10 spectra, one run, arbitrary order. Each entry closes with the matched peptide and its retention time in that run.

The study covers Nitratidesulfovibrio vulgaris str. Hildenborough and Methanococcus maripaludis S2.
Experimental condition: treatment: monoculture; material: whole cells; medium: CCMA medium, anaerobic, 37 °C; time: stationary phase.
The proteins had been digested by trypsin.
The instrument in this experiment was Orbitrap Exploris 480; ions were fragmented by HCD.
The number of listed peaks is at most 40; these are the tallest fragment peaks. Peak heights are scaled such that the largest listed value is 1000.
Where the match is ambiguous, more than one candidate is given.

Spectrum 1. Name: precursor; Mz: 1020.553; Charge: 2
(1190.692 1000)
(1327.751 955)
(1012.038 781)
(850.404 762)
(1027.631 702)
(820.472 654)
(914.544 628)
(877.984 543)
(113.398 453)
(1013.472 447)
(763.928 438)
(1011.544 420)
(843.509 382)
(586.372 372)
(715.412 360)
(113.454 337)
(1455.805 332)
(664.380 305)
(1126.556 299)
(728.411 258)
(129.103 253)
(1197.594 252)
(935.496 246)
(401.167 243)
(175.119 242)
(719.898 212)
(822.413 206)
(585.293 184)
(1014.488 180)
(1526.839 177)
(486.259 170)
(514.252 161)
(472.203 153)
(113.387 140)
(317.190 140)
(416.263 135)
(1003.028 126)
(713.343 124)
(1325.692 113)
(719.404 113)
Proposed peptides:
  GIDDLAQHYLAKEGIVAAR (very high)
Peak annotations: y1 at 175.119, b4 at 401.167, y4 at 416.263, a5 at 486.259, b5 at 514.252, b6 at 585.293, y6 at 586.372, y12(2+) at 664.380, b7 at 713.343, y7 at 715.412, y13-18(2+) at 719.404, y13-17(2+) at 719.898, y13(2+) at 728.411, y14(2+) at 763.928, y15(2+) at 820.472, a8 at 822.413, y8 at 843.509, b8 at 850.404, y16(2+) at 877.984, y9 at 914.544, y17(2+) at 935.496, p-18(2+) at 1011.544, p-17(2+) at 1012.038, b9 at 1013.472, y10 at 1027.631, b10 at 1126.556, y11 at 1190.692, b11 at 1197.594, b12 at 1325.692, y12 at 1327.751, y13 at 1455.805, y14 at 1526.839
Recorded at 32.1 min

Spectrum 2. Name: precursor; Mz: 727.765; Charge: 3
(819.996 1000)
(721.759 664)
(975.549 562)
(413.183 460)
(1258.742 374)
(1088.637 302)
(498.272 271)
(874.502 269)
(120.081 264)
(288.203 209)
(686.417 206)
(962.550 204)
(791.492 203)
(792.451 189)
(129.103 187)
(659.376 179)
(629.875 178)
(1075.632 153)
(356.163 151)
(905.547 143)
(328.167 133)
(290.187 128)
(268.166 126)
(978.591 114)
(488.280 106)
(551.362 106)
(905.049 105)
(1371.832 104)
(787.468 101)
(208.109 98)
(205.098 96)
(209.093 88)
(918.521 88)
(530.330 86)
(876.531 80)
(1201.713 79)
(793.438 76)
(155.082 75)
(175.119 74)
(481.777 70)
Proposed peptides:
  QPFGIGPIIGLITSKELEIR (very high)
Peak annotations: immonium F at 120.081, int GP at 155.082, y1 at 175.119, int FG at 205.098, b2-18 at 208.109, b2-17 at 209.093, int IGP at 268.166, y2 at 288.203, b3-17 at 356.163, b4-17 at 413.183, y8(2+) at 488.280, y4 at 530.330, y11(2+) at 629.875, y5 at 659.376, y12(2+) at 686.417, p-18(3+) at 721.759, y6 at 787.468, y14(2+) at 791.492, b8-18 at 792.451, y15(2+) at 819.996, y7 at 874.502, y16(2+) at 876.531, y17(2+) at 905.049, y17(2+) M+1 at 905.547, b10-18 at 962.550, y8 at 975.549, y18(2+) at 978.591, b11-18 at 1075.632, y9 at 1088.637, y10 at 1201.713, y11 at 1258.742, y12 at 1371.832
Recorded at 51.5 min

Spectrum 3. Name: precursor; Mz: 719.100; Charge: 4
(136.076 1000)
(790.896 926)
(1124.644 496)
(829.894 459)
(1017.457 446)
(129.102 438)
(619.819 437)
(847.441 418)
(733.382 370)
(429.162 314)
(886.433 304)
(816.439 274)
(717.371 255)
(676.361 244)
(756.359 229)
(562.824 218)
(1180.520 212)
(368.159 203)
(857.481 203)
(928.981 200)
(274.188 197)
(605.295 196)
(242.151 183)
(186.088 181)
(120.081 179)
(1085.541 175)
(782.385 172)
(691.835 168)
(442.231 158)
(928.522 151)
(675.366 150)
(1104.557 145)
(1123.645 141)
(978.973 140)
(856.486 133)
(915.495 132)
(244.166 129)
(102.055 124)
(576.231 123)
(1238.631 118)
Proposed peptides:
  (pyro)-QTTDFKPSEYLDNIGEHVVGHNYVK (very high)
Peak annotations: immonium E at 102.055, immonium F at 120.081, y1-18 at 129.102, immonium Y at 136.076, b4 at 429.162, int KPSE at 442.231, b5 at 576.231, y11(2+) at 619.819, y12(2+) at 676.361, y6 at 717.371, y13(2+) at 733.382, y14-17(2+) at 782.385, y14(2+) at 790.896, y7 at 816.439, y15(2+) at 847.441, y16(2+) at 928.981, b9 at 1017.457, y19(2+) at 1085.541, b10 at 1180.520, y11 at 1238.631
Recorded at 34.2 min

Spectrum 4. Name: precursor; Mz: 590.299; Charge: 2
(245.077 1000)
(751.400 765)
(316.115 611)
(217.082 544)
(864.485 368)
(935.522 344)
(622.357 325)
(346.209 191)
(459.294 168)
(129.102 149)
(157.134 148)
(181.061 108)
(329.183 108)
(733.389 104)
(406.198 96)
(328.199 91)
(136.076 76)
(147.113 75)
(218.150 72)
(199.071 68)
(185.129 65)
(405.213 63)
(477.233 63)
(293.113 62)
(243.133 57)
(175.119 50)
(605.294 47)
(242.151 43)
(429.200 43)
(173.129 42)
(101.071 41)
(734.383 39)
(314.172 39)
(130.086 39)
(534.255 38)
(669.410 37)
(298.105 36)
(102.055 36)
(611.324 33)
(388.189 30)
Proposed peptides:
  DEAIEYIQAK (very high)
Peak annotations: immonium Q at 101.071, immonium E at 102.055, y1-18 at 129.102, y1-17 at 130.086, immonium Y at 136.076, y1 at 147.113, int AI-28 at 157.134, int AI at 185.129, a2 at 217.082, y2 at 218.150, int IQ at 242.151, int IE at 243.133, b2 at 245.077, int EY at 293.113, b3-18 at 298.105, int EAI at 314.172, b3 at 316.115, y3-18 at 328.199, y3-17 at 329.183, y3 at 346.209, int IEY-18 at 388.189, int YIQ at 405.213, int IEY at 406.198, b4 at 429.200, y4 at 459.294, int AIEY at 477.233, int EYIQ at 534.255, y5 at 622.357, y6-18 at 733.389, y6 at 751.400, y7 at 864.485, y8 at 935.522
Recorded at 23.0 min

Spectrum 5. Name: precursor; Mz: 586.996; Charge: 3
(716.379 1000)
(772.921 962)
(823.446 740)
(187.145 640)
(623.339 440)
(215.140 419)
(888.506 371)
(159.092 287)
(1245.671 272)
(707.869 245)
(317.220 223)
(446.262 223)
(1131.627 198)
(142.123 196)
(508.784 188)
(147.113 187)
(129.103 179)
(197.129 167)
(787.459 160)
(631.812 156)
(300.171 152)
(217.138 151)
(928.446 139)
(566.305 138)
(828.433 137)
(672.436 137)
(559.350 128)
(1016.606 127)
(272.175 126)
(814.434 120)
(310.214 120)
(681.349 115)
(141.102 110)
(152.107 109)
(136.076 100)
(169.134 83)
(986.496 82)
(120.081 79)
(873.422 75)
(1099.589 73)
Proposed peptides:
  LTLWNDKTDLIEGLK (very high)
Peak annotations: y1-18 at 129.103, y1 at 147.113, immonium W at 159.092, a2 at 187.145, b2-18 at 197.129, b2 at 215.140, int LW-28 at 272.175, int LW at 300.171, b3-18 at 310.214, y3 at 317.220, y4 at 446.262, y5 at 559.350, y11(2+) at 623.339, y6 at 672.436, y12-17(2+) at 707.869, y12(2+) at 716.379, y13(2+) at 772.921, y7 at 787.459, y14-18(2+) at 814.434, y14(2+) at 823.446, y8 at 888.506, y9 at 1016.606, y10 at 1131.627, y11 at 1245.671
Recorded at 34.7 min

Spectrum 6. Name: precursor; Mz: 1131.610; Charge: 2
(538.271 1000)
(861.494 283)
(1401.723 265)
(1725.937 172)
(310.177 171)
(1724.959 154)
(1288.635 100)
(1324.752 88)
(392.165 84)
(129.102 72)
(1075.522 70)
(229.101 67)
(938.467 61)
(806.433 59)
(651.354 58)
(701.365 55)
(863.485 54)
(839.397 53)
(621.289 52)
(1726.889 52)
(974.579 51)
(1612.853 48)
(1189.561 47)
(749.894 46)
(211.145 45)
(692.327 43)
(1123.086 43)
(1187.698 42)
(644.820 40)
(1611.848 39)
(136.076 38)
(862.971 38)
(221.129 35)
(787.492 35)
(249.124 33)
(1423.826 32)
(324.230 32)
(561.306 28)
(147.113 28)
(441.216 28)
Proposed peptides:
  TFEKDAFVHNVIPLIPMYK (very high)
Peak annotations: y1-18 at 129.102, immonium Y at 136.076, y1 at 147.113, int IP at 211.145, a2 at 221.129, int PM at 229.101, b2 at 249.124, y2 at 310.177, int IPL at 324.230, int PMY at 392.165, y3 at 441.216, y4 at 538.271, b5 at 621.289, b11(2+) at 644.820, y5 at 651.354, b6 at 692.327, b12(2+) at 701.365, b13(2+) at 749.894, b14(2+) at 806.433, b7 at 839.397, y7 at 861.494, b15(2+) at 862.971, b8 at 938.467, y8 at 974.579, b9 at 1075.522, p-17(2+) at 1123.086, y10 at 1187.698, b10 at 1189.561, b11 at 1288.635, y11 at 1324.752, b12 at 1401.723, y12 at 1423.826, b14 at 1611.848, b14 M+1 at 1612.853, b15 at 1724.959
Recorded at 36.8 min

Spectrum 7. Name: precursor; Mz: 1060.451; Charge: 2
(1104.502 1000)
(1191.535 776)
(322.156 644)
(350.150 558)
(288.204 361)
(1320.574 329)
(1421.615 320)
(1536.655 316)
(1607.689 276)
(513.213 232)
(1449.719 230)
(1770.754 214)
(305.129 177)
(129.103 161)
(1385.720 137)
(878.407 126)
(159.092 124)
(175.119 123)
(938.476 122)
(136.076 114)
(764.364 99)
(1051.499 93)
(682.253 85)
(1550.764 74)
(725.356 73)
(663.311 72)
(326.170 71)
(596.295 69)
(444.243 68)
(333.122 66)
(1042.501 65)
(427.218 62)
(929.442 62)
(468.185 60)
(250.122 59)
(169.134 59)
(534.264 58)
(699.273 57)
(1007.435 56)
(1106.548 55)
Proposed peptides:
  WYYADTESPENTEMDLR (very high)
Peak annotations: immonium Y at 136.076, immonium W at 159.092, y1 at 175.119, y2 at 288.204, a2 at 322.156, b2 at 350.150, b3 at 513.213, y5 at 663.311, b5 at 699.273, y6 at 764.364, y7 at 878.407, y9 at 1104.502, y10 at 1191.535, y11 at 1320.574, y12 at 1421.615, y13 at 1536.655, y14 at 1607.689, y15 at 1770.754
Recorded at 30.5 min

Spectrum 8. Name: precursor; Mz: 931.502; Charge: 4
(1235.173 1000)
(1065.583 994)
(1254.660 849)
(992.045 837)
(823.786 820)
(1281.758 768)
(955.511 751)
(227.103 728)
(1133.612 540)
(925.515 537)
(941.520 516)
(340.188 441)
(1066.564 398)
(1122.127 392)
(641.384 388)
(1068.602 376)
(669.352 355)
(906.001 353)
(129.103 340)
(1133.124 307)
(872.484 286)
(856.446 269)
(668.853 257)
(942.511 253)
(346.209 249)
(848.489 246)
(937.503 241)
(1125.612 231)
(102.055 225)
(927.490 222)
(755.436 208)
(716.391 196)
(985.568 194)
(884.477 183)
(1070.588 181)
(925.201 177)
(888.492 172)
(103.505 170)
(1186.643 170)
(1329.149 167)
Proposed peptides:
  EAGIKLDEVIGEPELFTADSVEVPAKLGVAAIDAGAK (very high)
Peak annotations: a1 at 102.055, y1-18 at 129.103, int EP at 227.103, int PEL at 340.188, y4 at 346.209, y14(2+) at 641.384, y8 at 716.391, y16(2+) at 755.436, y25(3+) at 823.786, y18(2+) at 848.489, b8 at 856.446, y10 at 872.484, y19(2+) at 906.001, b9-18 at 937.503, y20(2+) at 941.520, b9 at 955.511, y11 at 985.568, y21(2+) at 992.045, y22(2+) at 1065.583, b10 at 1068.602, y23(2+) at 1122.127, b11 at 1125.612, y24(2+) at 1186.643, y25(2+) at 1235.173, b12 at 1254.660, y14 at 1281.758
Recorded at 44.1 min

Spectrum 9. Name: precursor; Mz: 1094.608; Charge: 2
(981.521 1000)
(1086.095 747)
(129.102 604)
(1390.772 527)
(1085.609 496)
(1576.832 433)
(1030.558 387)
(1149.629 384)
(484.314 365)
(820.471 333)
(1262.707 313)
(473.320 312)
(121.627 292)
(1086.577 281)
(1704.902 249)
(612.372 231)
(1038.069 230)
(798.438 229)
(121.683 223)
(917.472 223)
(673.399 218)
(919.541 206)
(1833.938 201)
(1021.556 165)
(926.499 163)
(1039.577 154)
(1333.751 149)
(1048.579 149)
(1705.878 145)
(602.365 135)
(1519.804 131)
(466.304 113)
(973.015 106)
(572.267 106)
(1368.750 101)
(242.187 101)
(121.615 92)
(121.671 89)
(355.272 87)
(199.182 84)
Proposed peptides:
  ILKEQGEGALTEVFAEGIRK (very high)
Peak annotations: y1-18 at 129.102, a2 at 199.182, int LK at 242.187, b3 at 355.272, b4-18 at 466.304, y4 at 473.320, b4 at 484.314, y5 at 602.365, b5 at 612.372, y6 at 673.399, b7 at 798.438, y7 at 820.471, y17(2+) at 917.472, y8 at 919.541, b9 at 926.499, y18-17(2+) at 973.015, y18(2+) at 981.521, b19(2+) at 1021.556, y19(2+) at 1038.069, b10 at 1039.577, y9 at 1048.579, p-18(2+) at 1085.609, p-17(2+) at 1086.095, y10 at 1149.629, y11 at 1262.707, y12 at 1333.751, b13 at 1368.750, y13 at 1390.772, y14 at 1519.804, y15 at 1576.832, y16 at 1704.902, y17 at 1833.938
Recorded at 29.4 min

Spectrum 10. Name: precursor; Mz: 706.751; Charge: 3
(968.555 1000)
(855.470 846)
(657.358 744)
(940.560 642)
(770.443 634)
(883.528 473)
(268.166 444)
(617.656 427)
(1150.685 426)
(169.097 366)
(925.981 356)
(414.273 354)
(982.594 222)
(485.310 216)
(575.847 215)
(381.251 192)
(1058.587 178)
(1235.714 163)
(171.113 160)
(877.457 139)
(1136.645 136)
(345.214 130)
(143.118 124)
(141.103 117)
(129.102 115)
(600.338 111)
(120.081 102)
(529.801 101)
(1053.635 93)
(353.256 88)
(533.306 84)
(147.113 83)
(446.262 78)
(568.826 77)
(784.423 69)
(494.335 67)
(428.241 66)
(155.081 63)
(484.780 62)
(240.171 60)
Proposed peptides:
  AREILSAGGIPAVIIGDAPGIK (very high)
Peak annotations: y1-18 at 129.102, int PA-28 at 141.103, int GI-28 at 143.118, y1 at 147.113, int PG at 155.081, int PA at 169.097, int GI at 171.113, int GIP at 268.166, int IPAV at 381.251, y4 at 414.273, b9(2+) at 428.241, b10(2+) at 484.780, y5 at 485.310, int PAVII at 494.335, b11(2+) at 533.306, b12(2+) at 568.826, y12(2+) at 575.847, y6 at 600.338, y7 at 657.358, y8 at 770.443, b9 at 855.470, y9 at 883.528, a10 at 940.560, b10 at 968.555, y10 at 982.594, y11 at 1053.635, b12 at 1136.645, y12 at 1150.685, b13 at 1235.714
Recorded at 35.9 min